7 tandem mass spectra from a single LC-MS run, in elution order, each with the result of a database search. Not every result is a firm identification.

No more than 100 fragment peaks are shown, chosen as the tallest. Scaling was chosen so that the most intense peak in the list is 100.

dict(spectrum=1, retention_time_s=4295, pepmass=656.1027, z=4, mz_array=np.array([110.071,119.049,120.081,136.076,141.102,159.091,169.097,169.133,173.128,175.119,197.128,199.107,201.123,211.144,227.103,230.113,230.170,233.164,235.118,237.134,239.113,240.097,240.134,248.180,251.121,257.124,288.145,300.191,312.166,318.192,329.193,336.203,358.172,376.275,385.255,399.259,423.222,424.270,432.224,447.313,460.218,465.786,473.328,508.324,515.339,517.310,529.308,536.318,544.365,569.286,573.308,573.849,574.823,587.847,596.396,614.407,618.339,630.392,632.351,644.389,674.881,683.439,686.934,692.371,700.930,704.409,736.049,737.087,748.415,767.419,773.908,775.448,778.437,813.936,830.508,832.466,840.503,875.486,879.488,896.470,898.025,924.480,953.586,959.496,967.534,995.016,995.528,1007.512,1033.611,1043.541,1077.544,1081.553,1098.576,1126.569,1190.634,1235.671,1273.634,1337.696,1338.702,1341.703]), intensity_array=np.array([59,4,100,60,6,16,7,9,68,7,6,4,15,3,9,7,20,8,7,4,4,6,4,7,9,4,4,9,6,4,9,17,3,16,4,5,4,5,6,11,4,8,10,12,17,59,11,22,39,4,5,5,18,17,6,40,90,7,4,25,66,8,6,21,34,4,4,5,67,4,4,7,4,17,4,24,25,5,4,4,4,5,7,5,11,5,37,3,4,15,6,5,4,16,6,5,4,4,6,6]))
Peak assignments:
  376.275 y1
  447.313 y2
  544.365 y3
  424.270 y5++
  1033.611 y6
  517.310 y6++
  574.823 y7++
  1235.671 y8
  618.339 y8++
  674.881 y9++
  748.415 y10++
  813.936 y11++
  959.496 y14++
  995.016 y15++
  1043.541 y16++
  201.123 b2
  300.191 b3
  399.259 b4
  536.318 b5
  704.409 b7
  775.448 b8
  832.466 b9
  995.528 b10
  1126.569 b11
  1273.634 b12
  683.439 y4-NH3
  830.508 y5-NH3
  173.128 a2
  508.324 a5
  967.534 a10
  1098.576 a11
  141.102 PA-CO internal
  169.097 PA internal
  235.118 HP internal
  237.134 VH internal
  240.134 PAA internal
  336.203 VVH internal
  460.218 PAAGY internal
  110.071 imm H
  120.081 imm F
  136.076 imm Y
  159.091 imm W
  230.170 whole tag
Proposed peptide: SIVVHPAAGYMFLSDWFRPAK(+229.16) - confident
Modifications: a TMT 6/10/11-plex tag on K21
Share of listed intensity explained: 68%
Backbone bonds with an ion: 18 of 20

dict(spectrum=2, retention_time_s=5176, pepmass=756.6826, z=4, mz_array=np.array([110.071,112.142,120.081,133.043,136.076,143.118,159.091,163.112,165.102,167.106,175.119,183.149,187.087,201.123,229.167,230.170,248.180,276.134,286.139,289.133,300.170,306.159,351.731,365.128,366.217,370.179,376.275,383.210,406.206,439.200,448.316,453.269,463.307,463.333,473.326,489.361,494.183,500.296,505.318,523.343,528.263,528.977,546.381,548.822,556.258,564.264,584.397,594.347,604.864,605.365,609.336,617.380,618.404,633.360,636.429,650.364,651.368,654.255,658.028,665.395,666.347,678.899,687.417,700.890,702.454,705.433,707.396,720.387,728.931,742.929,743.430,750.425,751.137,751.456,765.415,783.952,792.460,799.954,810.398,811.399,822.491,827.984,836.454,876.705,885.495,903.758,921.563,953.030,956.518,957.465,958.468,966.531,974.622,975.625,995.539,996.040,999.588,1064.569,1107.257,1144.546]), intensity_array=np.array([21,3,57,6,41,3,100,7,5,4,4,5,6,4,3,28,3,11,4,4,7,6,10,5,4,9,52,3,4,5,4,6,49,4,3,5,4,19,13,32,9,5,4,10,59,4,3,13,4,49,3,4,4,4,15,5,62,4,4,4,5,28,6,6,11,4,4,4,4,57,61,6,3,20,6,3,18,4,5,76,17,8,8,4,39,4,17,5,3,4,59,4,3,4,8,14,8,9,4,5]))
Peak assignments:
  376.275 y1
  523.343 y2
  636.429 y3
  751.456 y4
  822.491 y5
  921.563 y6
  702.454 b2
  351.731 b2++
  999.588 b5
  500.296 b5++
  548.822 b6++
  605.365 b7++
  678.899 b8++
  742.929 b9++
  792.460 b10++
  827.984 b11++
  885.495 b12++
  995.539 b14++
  783.952 b10-NH3++
  286.139 VAD internal
  120.081 imm F
  136.076 imm Y
  230.170 whole tag
  743.430 b9++ isotope
  996.040 b14++ isotope
Proposed peptide: (+229.16)-K(+229.16)DPEAPIFQVADYGIVADLFK(+229.16) - confident
Modifications: a TMT 6/10/11-plex tag on the N-terminus, a TMT 6/10/11-plex tag on K1 and a TMT 6/10/11-plex tag on K21
Share of listed intensity explained: 45%
Backbone bonds with an ion: 16 of 20
Specificity: one end was not made by the enzyme

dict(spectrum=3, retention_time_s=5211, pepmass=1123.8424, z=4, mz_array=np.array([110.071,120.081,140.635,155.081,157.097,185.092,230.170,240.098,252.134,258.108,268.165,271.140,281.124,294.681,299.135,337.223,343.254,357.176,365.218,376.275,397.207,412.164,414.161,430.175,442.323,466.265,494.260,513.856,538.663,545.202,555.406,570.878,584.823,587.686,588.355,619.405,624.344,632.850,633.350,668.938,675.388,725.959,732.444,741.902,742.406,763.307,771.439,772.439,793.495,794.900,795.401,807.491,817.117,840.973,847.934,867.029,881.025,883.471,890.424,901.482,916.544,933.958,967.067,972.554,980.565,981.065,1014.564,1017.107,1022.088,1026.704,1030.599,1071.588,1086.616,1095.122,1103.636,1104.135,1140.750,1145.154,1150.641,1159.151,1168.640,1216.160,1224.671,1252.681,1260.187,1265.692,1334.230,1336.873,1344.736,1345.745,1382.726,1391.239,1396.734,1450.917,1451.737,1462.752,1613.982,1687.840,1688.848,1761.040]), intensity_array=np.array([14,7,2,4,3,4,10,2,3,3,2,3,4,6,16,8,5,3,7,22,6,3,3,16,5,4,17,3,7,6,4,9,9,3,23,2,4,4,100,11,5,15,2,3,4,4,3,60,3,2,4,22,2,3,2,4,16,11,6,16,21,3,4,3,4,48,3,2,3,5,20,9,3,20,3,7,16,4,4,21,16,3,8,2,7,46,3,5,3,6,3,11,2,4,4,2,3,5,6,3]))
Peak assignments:
  376.275 y1
  588.355 y3
  294.681 y3++
  675.388 y4
  772.439 y5
  901.482 y6
  1014.564 y7
  1071.588 y8
  1168.640 y9
  584.823 y9++
  1265.692 y10
  633.350 y10++
  343.254 b1
  442.323 b2
  555.406 b3
  1026.704 b5
  513.856 b5++
  1140.750 b6
  570.878 b6++
  619.405 b7++
  1336.873 b8
  668.938 b8++
  1450.917 b9
  725.959 b9++
  1613.982 b10
  807.491 b10++
  1761.040 b11
  881.025 b11++
  916.544 b12++
  981.065 b13++
  1030.599 b14++
  1095.122 b15++
  1159.151 b16++
  1224.671 b17++
  1260.187 b18++
  1391.239 b20++
  883.471 y6-H2O
  624.344 y10-H2O++
  972.554 b13-NH3++
  1022.088 b14-NH3++
  1086.616 b15-NH3++
  1216.160 b17-NH3++
  1382.726 b20-NH3++
  155.081 PG internal
  157.097 PS-CO internal
  185.092 PS internal
  240.098 EQ-H2O internal
  252.134 PPG internal
  258.108 EQ internal
  268.165 PGI internal
  281.124 PSN-H2O internal
  299.135 PSN internal
  357.176 VEQ internal
  365.218 PPGI internal
  397.207 PGIE internal
  414.161 DPSN internal
  494.260 PPGIE internal
  120.081 imm F
  230.170 whole tag
Proposed peptide: (+229.16)-LVLNK(+229.16)NPVNYFAEVEQMAFDPSNM(+15.99)PPGIEPSPDK(+229.16) via the M+1 peak - likely; or (+229.16)-LVLNK(+229.16)NPVNYFAEVEQMAFDP(+15.99)SNMPPGIEPSPDK(+229.16) via the M+1 peak - unlikely; or (+229.16)-LVLNK(+229.16)NPVNYFAEVEQM(+15.99)AFDPSNMPPGIEPSPDK(+229.16) via the M+1 peak - unlikely
Too few site-determining ions to place the modification firmly.

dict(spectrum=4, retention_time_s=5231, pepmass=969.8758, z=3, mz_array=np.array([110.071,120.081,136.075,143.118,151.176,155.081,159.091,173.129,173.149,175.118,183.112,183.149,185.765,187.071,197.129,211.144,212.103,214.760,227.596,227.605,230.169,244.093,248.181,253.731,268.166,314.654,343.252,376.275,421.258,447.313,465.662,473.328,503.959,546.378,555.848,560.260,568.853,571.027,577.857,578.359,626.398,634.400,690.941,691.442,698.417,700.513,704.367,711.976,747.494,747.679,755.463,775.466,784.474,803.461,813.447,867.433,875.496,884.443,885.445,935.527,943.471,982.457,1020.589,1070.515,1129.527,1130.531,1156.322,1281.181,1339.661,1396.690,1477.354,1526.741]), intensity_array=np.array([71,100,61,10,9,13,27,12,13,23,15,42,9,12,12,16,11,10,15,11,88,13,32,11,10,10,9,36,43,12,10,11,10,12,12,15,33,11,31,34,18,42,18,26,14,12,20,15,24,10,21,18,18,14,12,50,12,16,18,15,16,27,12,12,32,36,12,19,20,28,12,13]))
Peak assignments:
  175.118 y1
  704.367 y7
  867.433 y8
  982.457 y9
  1129.527 y10
  1339.661 y12
  1396.690 y13
  343.252 b1
  421.258 b5++
  577.857 b8++
  634.400 b9++
  690.941 b10++
  755.463 b11++
  568.853 b8-H2O++
  775.466 b12-NH3++
  268.166 GPI internal
  120.081 imm F
  136.075 imm Y
  230.169 whole tag
  578.359 b8++ isotope
  691.442 b10++ isotope
  1130.531 y10 isotope
Proposed peptide: (+229.16)-INRIDIVTLLEGPIFDYGNISGTR via the M+2 peak - confident
Modifications: a TMT 6/10/11-plex tag on the N-terminus
Share of listed intensity explained: 49%
Backbone bonds with an ion: 12 of 23

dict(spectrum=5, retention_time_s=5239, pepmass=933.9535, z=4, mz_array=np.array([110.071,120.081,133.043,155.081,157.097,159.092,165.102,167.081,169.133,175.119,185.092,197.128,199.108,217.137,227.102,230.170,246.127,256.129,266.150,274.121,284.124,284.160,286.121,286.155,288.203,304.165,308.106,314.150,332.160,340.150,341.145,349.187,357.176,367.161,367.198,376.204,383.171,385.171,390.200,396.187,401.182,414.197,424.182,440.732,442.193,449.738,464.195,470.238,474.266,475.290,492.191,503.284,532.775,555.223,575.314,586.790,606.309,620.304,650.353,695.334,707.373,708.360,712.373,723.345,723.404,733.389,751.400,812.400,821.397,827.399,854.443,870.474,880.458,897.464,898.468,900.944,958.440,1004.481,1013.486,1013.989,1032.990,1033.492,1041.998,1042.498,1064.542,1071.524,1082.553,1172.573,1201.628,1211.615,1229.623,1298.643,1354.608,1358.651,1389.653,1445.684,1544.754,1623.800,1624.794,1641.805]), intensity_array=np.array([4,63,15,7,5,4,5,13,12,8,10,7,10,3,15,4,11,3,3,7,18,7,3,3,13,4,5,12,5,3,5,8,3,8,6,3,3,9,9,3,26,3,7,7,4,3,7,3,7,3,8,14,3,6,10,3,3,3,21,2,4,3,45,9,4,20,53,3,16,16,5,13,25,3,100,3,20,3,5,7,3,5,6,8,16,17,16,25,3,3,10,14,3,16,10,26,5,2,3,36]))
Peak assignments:
  175.119 y1
  288.203 y2
  474.266 y4
  575.314 y5
  712.373 y6
  827.399 y7
  958.440 y8
  1071.524 y9
  1172.573 y10
  586.790 y10++
  1358.651 y11
  1445.684 y12
  723.345 y12++
  1544.754 y13
  1641.805 y14
  1013.486 y18++
  1041.998 y19++
  390.200 b1
  503.284 b2
  650.353 b3
  751.400 b4
  898.468 b5
  1082.553 b7
  1229.623 b8
  1389.653 b9
  1623.800 y14-H2O
  812.400 y14-H2O++
  1004.481 y18-H2O++
  1032.990 y19-H2O++
  1033.492 y19-NH3++
  733.389 b4-H2O
  880.458 b5-H2O
  1064.542 b7-H2O
  1211.615 b8-H2O
  475.290 a2
  723.404 a4
  870.474 a5
  1201.628 a8
  155.081 GP internal
  157.097 PS-CO internal
  167.081 PS-H2O internal
  169.133 PV-CO internal
  185.092 PS internal
  197.128 PV internal
  199.108 TP internal
  227.102 PE internal
  246.127 C(+57.02)I-CO internal
  256.129 GTP internal
  266.150 PVS-H2O internal
  274.121 C(+57.02)I internal
  284.124 GPE internal
  284.160 PVS internal
  308.106 FC(+57.02) internal
  314.150 FPS-H2O internal
  332.160 FPS internal
  341.145 GPEG internal
  385.171 PEGT internal
  470.238 PVSW internal
  492.191 PSFC(+57.02) internal
  110.071 imm H
  120.081 imm F
  133.043 imm C(cam)
  159.092 imm W
  230.170 whole tag
  1013.989 y18++ isotope
  1042.498 y19++ isotope
  1624.794 y14-H2O isotope
Proposed peptide: (+229.16)-C(+57.02)IFTFPSFC(+57.02)IM(+15.99)GPEGTPVSWTLMDHTGELR via the M+1 peak - probable
Modifications: a TMT 6/10/11-plex tag on the N-terminus, carbamidomethylation on C1, carbamidomethylation on C9 and oxidation on M11
Share of listed intensity explained: 83%
Backbone bonds with an ion: 23 of 29

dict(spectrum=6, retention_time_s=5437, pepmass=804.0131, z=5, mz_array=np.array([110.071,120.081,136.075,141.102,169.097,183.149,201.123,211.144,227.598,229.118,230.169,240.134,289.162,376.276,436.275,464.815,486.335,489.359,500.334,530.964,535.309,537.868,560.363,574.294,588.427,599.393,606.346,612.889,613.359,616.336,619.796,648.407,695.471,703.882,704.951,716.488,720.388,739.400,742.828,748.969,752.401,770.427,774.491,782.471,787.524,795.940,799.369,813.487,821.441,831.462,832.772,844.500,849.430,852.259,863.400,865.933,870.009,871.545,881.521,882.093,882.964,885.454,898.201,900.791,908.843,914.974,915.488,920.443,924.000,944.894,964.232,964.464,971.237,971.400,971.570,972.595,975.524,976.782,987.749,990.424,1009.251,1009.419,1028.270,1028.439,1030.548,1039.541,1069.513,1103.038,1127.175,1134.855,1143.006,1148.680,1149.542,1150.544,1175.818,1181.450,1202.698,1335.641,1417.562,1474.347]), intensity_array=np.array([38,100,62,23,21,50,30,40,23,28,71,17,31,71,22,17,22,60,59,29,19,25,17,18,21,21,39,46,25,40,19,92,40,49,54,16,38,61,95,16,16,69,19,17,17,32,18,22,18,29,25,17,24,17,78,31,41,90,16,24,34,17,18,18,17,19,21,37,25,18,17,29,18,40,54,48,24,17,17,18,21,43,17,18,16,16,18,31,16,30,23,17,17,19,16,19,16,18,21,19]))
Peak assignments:
  289.162 y2
  915.488 y8
  882.964 y13++
  1039.541 y16++
  619.796 b8++
  742.828 b10++
  799.369 b11++
  863.400 b12++
  1069.513 b16++
  1030.548 y16-H2O++
  120.081 imm F
  230.169 whole tag
Proposed peptide: (+229.16)-RGEDLFMC(+57.02)MDIQLVEALC(+57.02)GFQK(+229.16)PISTLDNR via the M+1 peak - likely

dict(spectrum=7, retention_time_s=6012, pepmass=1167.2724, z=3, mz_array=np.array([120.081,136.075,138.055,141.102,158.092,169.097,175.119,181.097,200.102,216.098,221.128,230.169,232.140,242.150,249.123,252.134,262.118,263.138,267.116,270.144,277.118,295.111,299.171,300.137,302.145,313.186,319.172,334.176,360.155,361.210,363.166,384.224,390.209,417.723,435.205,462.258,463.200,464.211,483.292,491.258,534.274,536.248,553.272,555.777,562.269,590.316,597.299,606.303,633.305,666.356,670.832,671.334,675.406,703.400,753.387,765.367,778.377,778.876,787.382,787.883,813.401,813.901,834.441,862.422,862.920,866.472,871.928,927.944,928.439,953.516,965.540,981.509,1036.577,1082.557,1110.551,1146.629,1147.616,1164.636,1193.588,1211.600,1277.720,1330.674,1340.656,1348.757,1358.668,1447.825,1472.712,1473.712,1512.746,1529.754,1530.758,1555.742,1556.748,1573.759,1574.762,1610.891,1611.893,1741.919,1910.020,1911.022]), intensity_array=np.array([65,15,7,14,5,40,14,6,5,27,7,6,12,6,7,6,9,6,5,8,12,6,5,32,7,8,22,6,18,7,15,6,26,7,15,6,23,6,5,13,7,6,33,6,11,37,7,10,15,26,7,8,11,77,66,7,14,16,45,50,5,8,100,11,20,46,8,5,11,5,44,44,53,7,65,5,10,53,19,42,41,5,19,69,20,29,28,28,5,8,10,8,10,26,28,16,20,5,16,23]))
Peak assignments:
  175.119 y1
  232.140 y2
  319.172 y3
  390.209 y4
  553.272 y5
  666.356 y6
  753.387 y7
  866.472 y8
  965.540 y9
  1036.577 y10
  1164.636 y11
  1277.720 y12
  1348.757 y13
  1447.825 y14
  1610.891 y15
  361.210 b1
  462.258 b2
  590.316 b3
  703.400 b4
  834.441 b5
  981.509 b6
  1110.551 b7
  1211.600 b8
  1358.668 b9
  1472.712 b10
  158.092 y1-NH3
  302.145 y3-NH3
  536.248 y5-NH3
  1146.629 y11-H2O
  1147.616 y11-NH3
  1193.588 b8-H2O
  1340.656 b9-H2O
  675.406 a4
  953.516 a6
  1082.557 a7
  1330.674 a9
  141.102 PA-CO internal
  169.097 PA internal
  200.102 QA internal
  216.098 ASG internal
  221.128 TF-CO internal
  242.150 QI internal
  249.123 TF internal
  262.118 FN internal
  263.138 YV internal
  277.118 FE internal
  299.171 QAV internal
  313.186 AIQ internal
  334.176 YVA internal
  363.166 TFN internal
  384.224 AIQA internal
  120.081 imm F
  136.075 imm Y
  230.169 whole tag
  1473.712 b10 isotope
  1611.893 y15 isotope
Proposed peptide: (+229.16)-MTQIMFETFNVPAM(+15.99)YVAIQAVLSLYASGR via the M+3 peak - unlikely

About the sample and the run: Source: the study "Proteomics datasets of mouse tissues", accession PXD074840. The sample was obtained from Mus musculus. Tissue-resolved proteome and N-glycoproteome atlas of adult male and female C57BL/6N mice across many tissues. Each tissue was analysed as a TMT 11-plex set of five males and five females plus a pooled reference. Sample conditions: strain: C57BL/6N; sex: male and female mixed in TMT set. For digestion, trypsin was used. Acquisition: HCD on Orbitrap Exploris 240.